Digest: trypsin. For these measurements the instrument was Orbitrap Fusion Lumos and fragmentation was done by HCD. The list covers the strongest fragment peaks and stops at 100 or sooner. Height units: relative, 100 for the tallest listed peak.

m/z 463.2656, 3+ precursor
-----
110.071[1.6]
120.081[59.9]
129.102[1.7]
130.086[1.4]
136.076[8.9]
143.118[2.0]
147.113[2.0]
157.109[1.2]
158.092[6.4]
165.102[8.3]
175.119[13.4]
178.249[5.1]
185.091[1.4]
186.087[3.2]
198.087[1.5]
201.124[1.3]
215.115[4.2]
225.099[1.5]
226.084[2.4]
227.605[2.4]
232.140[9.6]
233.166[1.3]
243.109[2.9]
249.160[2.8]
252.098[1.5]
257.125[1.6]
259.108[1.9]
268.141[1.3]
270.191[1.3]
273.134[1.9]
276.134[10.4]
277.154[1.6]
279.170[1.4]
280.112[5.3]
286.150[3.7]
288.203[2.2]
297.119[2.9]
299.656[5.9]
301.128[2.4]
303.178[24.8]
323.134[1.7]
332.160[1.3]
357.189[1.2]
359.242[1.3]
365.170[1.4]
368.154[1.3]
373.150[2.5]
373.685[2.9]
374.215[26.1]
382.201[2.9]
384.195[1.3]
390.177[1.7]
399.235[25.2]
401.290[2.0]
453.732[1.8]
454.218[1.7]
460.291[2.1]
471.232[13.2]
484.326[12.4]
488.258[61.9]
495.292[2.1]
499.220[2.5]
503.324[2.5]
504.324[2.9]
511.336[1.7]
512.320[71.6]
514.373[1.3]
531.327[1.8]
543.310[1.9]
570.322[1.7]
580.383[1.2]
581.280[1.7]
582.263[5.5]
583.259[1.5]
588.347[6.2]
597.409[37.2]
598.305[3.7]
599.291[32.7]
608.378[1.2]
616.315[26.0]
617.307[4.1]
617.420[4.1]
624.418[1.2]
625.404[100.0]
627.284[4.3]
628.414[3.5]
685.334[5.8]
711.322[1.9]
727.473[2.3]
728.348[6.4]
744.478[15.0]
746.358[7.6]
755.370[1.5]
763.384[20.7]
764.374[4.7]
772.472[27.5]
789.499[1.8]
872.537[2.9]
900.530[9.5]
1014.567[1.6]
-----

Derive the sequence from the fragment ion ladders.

With a charge of 3+, the precursor at m/z 463.2656 amounts to 1386.775 Da as a neutral molecule.

Stepping through the y ions from the C-terminus, beginning from water plus a proton (19.018):
y1 175.119: +156.101 = R
y2 232.140: +57.021 = G
y3 303.178: +71.038 = A
y4 374.215: +71.037 = A
y5 488.258: +114.043 = N
y6 616.315: +128.057 = Q
y7 763.384: +147.069 = F
Gap from the last y ion to MH+: 624.40 = an unread stretch

Starting from a proton (1.007), the b series reads from the N-terminus:
b2 270.191: +269.184 = tentatively L/I + R, order unknown
b3 399.235: +129.044 = E
b4 512.320: +113.085 = L/I
b5 625.404: +113.084 = L/I
b6 772.472: +147.068 = F
b7 900.530: +128.058 = Q
b8 1014.567: +114.037 = N

Reading, N- to C-terminus: <gap 269.184>ELLFQNAAGR (unresolved stretches are given as masses). Leu and Ile weigh the same, so both are written L.

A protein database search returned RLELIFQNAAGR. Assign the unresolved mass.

RL accounts for the 269.184 gap (calc. 269.185).
Calculated mass 1386.773 Da; observed 1386.775 Da.

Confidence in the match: 99%
Peak labels: 175.119 is y1, 232.140 is y2, 303.178 is y3, 374.215 is y4, 488.258 is y5, 616.315 is y6, 763.384 is y7, 270.191 is b2, 399.235 is b3, 512.320 is b4, 625.404 is b5, 772.472 is b6, 900.530 is b7, 1014.567 is b8, 543.310 is b9^2+, 157.109 is y1-H2O, 158.092 is y1-NH3, 215.115 is y2-NH3, 286.150 is y3-NH3, 357.189 is y4-NH3, 471.232 is y5-NH3, 599.291 is y6-NH3, 746.358 is y7-NH3, 373.685 is y7-NH3^2+, 495.292 is b4-NH3, 608.378 is b5-NH3, 484.326 is a4, 597.409 is a5, 744.478 is a6, 872.537 is a7, 186.087 is internal NA, 243.109 is internal QN, 257.125 is internal NAA, 276.134 is internal FQ, 390.177 is internal FQN, 120.081 is immonium F
Another precursor seems to contribute: HYLGVDLGATAIR (3+), giving 288.203 is y2, 301.128 is b2, 359.242 is y3, 460.291 is y4, 531.327 is y5, 588.347 is y6, 685.334 is b6